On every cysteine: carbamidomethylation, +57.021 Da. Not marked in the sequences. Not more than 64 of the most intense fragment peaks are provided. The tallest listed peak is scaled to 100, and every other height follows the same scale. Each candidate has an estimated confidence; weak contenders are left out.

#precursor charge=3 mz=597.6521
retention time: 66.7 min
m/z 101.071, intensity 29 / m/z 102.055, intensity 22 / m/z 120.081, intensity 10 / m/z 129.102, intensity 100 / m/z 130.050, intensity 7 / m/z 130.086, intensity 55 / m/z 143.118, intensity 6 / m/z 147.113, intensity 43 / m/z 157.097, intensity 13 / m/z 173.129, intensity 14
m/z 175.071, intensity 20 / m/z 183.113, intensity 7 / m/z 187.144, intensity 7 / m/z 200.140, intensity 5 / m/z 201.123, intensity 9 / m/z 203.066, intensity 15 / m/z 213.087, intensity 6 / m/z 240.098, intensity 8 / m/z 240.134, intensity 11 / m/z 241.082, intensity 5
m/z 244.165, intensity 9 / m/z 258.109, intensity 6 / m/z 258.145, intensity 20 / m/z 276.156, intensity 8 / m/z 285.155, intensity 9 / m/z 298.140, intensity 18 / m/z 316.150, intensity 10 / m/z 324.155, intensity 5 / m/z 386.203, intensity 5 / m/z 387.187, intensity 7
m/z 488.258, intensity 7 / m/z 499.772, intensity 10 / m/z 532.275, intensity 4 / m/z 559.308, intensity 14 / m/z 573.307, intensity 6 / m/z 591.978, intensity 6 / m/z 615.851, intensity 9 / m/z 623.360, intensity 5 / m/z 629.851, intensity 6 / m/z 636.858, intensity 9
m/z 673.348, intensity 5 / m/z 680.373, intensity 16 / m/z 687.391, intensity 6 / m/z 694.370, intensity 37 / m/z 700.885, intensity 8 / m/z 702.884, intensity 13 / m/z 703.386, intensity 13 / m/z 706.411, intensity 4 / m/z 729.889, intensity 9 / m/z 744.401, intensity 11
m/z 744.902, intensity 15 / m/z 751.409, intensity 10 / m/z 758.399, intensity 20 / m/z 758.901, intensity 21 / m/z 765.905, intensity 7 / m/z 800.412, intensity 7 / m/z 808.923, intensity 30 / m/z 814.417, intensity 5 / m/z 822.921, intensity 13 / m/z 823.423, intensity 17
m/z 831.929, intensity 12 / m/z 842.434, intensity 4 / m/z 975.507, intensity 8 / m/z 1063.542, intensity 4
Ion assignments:
147.113  y1 +K
276.156  y2 +E
559.308  y13+++
203.066  b2 +DS
316.150  b3 +L
842.434  b7
499.772  b8++ +R
573.307  b9++ +F
629.851  b10++ +I
694.370  b11++ +E
758.399  b12++ +Q
822.921  b13++ +E
129.102  y1-H2O
130.086  y1-NH3
258.145  y2-H2O
386.203  y3-H2O
387.187  y3-NH3
673.348  y10-NH3++
729.889  y11-NH3++
298.140  b3-H2O
175.071  a2
591.978  precursor-NH3+++
101.071  imm Q
102.055  imm E
120.081  imm F
758.901  b12++ M+1
823.423  b13++ M+1
Top hit: DSLLQRERFIEQEK, probability 0.99
Explained intensity: 62%
Protein: Plectin (Plec, Q9QXS1)
Protein positions: 2645-2658
Organism: Mus musculus
Precursor neutral mass: 1789.934 Da
Order not fixed by the main ion series: L4-E7

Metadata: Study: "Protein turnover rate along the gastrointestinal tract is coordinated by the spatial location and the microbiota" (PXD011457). The biological material was derived from Mus musculus. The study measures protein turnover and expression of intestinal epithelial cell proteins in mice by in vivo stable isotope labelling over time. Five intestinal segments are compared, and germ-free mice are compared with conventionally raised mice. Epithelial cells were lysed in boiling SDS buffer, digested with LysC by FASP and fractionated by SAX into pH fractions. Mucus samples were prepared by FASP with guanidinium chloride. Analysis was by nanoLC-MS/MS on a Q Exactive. Experimental condition: fraction: SAX fraction pH 11. These are HCD spectra.